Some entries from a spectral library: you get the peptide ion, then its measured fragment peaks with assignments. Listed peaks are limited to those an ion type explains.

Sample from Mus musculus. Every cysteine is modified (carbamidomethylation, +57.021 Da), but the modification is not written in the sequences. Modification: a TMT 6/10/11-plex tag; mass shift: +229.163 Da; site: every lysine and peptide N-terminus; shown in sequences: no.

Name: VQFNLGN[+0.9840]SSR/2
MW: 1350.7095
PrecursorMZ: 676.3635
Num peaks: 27
112.087 69 Imm-R-17
120.081 136 Imm-F
158.093 176 y1-17
175.120 416 y1
228.135 71 int(NL)
230.171 999 intact tag
245.125 104 y2-17
262.152 72 y2
301.244 358 a1
329.239 373 b1
331.173 87 y3-18
349.184 881 y3
390.178 67 int(QFN)
457.298 404 b2
521.233 91 y5
576.372 89 a3
604.367 171 b3
634.317 69 y6
690.416 76 a4
718.411 391 b4
731.334 75 y7-17
748.361 87 y7
831.495 80 b5
895.430 133 y8
1003.544 201 b7
1006.463 92 y9-17
1023.488 204 y9
Confidence: 0.99

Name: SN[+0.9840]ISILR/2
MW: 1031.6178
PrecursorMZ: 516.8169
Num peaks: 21
112.087 47 Imm-R-17
158.093 176 y1-17
175.120 836 y1
201.124 62 int(IS)
230.171 233 intact tag
271.177 222 y2-17
288.204 76 y2
317.203 68 b1
432.230 567 b2
488.320 89 y4
507.812 55 parent-18(2+)
545.315 304 b3
601.405 568 y5
604.352 85 a4
614.336 300 b4-18
632.347 999 b4
716.432 95 y6
717.436 188 a5
727.420 113 b5-18
745.431 294 b5
858.518 50 b6
Confidence: 0.99

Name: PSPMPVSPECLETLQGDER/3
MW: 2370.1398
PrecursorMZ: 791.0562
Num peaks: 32
133.044 101 Imm-C(cam)
157.098 66 int(SP-28)
169.134 109 int(PV-28)
175.120 201 y1
185.093 79 int(SP)
197.129 83 int(PV)
199.108 167 int(PE-28)
227.103 247 int(PE)
230.171 304 intact tag
266.151 86 int(PVS-18)
284.161 93 int(PVS)
304.162 678 y2
386.261 95 a2
387.134 190 int(PEC)
396.245 64 b2-18
414.256 387 b2
476.211 126 y4
587.243 77 y5-17
604.270 130 y5
614.355 353 a4
642.350 999 b4
717.354 111 y6
810.477 270 a6
818.402 223 y7
838.472 269 b6
897.509 124 a7
907.493 91 b7-18
925.504 299 b7
947.445 210 y8
1060.531 118 y9
1220.551 102 y10
1446.658 68 y12
Confidence: 0.99

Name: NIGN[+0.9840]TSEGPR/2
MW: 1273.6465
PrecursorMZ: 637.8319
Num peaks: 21
155.082 263 int(GP)
158.093 131 y1-17
175.120 269 y1
230.171 812 intact tag
255.146 488 y2-17
312.167 499 y3-17
316.219 194 a1
329.194 962 y3
344.214 714 b1
429.303 215 a2
457.298 257 b2
514.320 133 b3
629.348 682 b4
646.317 999 y6
730.395 213 b5
817.428 208 b6
818.366 246 y8
918.476 180 a7
931.451 205 y9
946.471 236 b7
1003.492 137 b8
Confidence: 0.99

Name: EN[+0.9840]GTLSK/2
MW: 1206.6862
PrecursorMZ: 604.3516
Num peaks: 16
230.171 992 intact tag
331.219 212 a1
359.213 314 b1
376.277 331 y1
463.309 322 y2
474.241 999 b2
531.262 89 b3
576.393 119 y3
595.346 74 parent-18(2+)
632.310 200 b4
677.441 60 y4
717.400 75 a5
734.463 723 y5
745.395 133 b5
832.424 70 b6
849.492 219 y6
Confidence: 0.99